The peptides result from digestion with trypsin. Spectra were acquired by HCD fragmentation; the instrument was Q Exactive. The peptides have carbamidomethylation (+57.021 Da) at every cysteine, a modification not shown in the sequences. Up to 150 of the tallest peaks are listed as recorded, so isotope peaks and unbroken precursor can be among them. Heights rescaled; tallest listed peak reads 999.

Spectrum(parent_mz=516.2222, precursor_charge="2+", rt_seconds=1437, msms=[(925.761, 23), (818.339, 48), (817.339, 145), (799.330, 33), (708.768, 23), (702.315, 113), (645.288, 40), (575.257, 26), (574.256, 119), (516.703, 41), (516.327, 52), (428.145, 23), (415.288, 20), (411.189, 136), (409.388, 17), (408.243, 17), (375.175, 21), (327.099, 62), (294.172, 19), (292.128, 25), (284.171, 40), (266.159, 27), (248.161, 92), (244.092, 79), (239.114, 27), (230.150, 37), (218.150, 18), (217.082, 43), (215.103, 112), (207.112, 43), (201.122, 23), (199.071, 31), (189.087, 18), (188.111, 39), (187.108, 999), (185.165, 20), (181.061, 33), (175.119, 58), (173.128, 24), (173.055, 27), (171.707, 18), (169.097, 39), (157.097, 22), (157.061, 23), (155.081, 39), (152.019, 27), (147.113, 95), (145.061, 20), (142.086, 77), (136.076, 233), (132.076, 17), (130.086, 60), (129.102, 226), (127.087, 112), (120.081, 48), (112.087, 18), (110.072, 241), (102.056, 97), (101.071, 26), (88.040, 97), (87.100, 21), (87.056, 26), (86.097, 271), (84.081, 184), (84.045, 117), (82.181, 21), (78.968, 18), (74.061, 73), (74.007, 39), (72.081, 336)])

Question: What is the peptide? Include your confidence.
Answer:
1. DVDGAYM[Dioxidation]TK [fairly confident]

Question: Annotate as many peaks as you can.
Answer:
187.108: a2
72.081: Imm-V
136.076: Imm-Y
129.102: y1-H2O
84.081: Imm-K-NH3
817.339: y7
411.189: y3
574.256: y4
702.315: y6
215.103: b2
88.040: a1
147.113: y1
248.161: y2
244.092: int(DGA)
74.061: Imm-T
327.099: int(YM[Dioxidation])
130.086: y1-NH3
818.339: y7 isotope
645.288: y5
188.111: a2 isotope
230.150: y2-H2O
799.330: y7-H2O
173.055: int(DG)
575.257: y4 isotope
292.128: int(GAY)
145.061: int(DG-CO)

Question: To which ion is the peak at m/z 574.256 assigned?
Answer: At m/z 574.256: y4, corresponding to the last 4 residues (YMTK), charge 1+.

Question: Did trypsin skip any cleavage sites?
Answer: It has none.